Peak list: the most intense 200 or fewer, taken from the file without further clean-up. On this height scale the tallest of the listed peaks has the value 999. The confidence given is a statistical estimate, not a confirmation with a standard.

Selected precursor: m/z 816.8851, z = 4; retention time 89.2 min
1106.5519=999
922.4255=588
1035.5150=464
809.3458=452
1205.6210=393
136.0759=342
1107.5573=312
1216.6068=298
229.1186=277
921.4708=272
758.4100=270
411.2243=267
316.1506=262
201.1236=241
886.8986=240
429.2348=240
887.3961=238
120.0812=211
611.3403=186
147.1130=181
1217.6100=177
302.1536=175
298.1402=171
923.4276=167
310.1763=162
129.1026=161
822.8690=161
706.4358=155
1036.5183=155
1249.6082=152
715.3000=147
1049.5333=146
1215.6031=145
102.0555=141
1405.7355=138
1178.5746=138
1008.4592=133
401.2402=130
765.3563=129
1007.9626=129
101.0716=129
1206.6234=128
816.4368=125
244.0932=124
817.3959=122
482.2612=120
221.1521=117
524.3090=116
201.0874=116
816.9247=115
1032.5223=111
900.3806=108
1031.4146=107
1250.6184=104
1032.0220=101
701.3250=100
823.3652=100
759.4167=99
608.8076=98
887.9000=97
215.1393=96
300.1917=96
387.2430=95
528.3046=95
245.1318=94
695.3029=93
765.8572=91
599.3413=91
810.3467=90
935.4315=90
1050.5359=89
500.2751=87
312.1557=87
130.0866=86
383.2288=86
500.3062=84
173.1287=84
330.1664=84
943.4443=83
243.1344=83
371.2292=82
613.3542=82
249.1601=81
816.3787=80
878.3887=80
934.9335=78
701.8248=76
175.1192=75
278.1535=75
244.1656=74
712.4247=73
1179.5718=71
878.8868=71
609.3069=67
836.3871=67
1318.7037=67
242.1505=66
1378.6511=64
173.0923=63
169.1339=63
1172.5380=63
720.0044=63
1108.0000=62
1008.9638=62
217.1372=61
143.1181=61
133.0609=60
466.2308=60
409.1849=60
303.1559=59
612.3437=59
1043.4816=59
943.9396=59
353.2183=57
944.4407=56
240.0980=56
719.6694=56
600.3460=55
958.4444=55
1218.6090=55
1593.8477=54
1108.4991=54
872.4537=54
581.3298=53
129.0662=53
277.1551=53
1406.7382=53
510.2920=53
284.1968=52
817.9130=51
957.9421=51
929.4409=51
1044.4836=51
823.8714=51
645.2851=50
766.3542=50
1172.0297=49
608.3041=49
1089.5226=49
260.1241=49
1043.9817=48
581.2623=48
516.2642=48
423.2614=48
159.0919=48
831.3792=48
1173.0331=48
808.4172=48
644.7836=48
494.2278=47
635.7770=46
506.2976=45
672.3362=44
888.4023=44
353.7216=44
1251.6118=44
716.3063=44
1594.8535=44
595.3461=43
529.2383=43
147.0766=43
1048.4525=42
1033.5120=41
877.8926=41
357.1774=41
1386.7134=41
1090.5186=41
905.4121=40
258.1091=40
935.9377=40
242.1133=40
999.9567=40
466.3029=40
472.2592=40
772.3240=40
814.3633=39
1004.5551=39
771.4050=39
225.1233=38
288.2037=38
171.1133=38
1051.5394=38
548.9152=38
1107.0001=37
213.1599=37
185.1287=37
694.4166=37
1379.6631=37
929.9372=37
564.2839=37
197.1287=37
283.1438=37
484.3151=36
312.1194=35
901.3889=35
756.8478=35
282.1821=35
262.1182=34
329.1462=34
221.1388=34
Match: ERQDADGQMKELQDQLEAEQYFSTLYK selected as M+1 (fairly confident, 90%)
Formula: C140H215N37O51S
Intensity explained: 37%
From protein: Rho-associated protein kinase 2 (ROCK2, O75116)
Residues: 851-877
Species: Homo sapiens
Observed mass: 3263.511 Da (M+1 peak)
Fragment ions: {"136.0759": "Y immonium", "921.4708": "y7", "758.4100": "y6", "886.8986": "b15(2+)", "887.3961": "b15(2+) iso1", "120.0812": "F immonium", "611.3403": "y5", "147.1130": "y1", "310.1763": "y2", "129.1026": "y1-H2O", "822.8690": "b14(2+)", "1249.6082": "y10", "715.3000": "b6", "1049.5333": "y8", "102.0555": "a1", "1178.5746": "y9", "1008.4592": "b17(2+) iso1", "765.3563": "b13(2+)", "1007.9626": "b17(2+)", "101.0716": "Q immonium", "244.0932": "int(ADG)", "524.3090": "y4", "900.3806": "b8", "1031.4146": "b9", "1250.6184": "y10 iso1", "701.3250": "b12(2+)", "823.3652": "b14(2+) iso1", "759.4167": "y6 iso1", "887.9000": "b15(2+) iso2", "765.8572": "b13(2+) iso1", "935.4315": "b16-NH3(2+) iso1", "1050.5359": "y8 iso1", "130.0866": "y1-NH3", "943.4443": "b16(2+)", "371.2292": "int(KEL)", "878.3887": "b15-NH3(2+)", "934.9335": "b16-NH3(2+)", "701.8248": "b12(2+) iso1", "1179.5718": "y9 iso1", "878.8868": "b15-NH3(2+) iso1", "1378.6511": "y11", "1172.5380": "b20(2+) iso1", "1108.0000": "b19(2+)", "1008.9638": "b17(2+) iso2", "612.3437": "y5 iso1", "1043.4816": "b18(2+)", "943.9396": "b16(2+) iso1", "353.2183": "int(KEL-H2O)", "944.4407": "b16(2+) iso2", "1108.4991": "b19(2+) iso1", "1044.4836": "b18(2+) iso2", "823.8714": "b14(2+) iso2", "645.2851": "b11(2+) iso1", "766.3542": "b13(2+) iso2", "1172.0297": "b20(2+)", "1043.9817": "b18(2+) iso1", "516.2642": "y8-H2O(2+)", "423.2614": "y3", "1173.0331": "b20(2+) iso2", "644.7836": "b11(2+)", "635.7770": "b11-H2O(2+)", "506.2976": "y4-H2O", "888.4023": "b15(2+) iso3", "1251.6118": "y10 iso2", "716.3063": "b6 iso1", "529.2383": "b4", "147.0766": "y2-NH3(2+)", "877.8926": "b15-H2O(2+)", "357.1774": "int(LQD)", "935.9377": "b16-NH3(2+) iso2", "772.3240": "b7", "814.3633": "b14-NH3(2+)", "1051.5394": "y8 iso2", "548.9152": "b14(3+)", "1379.6631": "y11 iso1", "901.3889": "b8 iso1", "756.8478": "b13-NH3(2+)", "329.1462": "int(AEQ)"}

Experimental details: Sample organism: Homo sapiens. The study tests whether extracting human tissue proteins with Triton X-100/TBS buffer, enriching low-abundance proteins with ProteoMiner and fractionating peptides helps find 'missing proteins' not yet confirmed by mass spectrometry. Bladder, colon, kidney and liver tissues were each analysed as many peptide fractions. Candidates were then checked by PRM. The sample: material: bladder tissue; method: LC-MS/MS, Q Exactive HF. Proteins were subjected to digestion with trypsin. Which fragmentation method? HCD.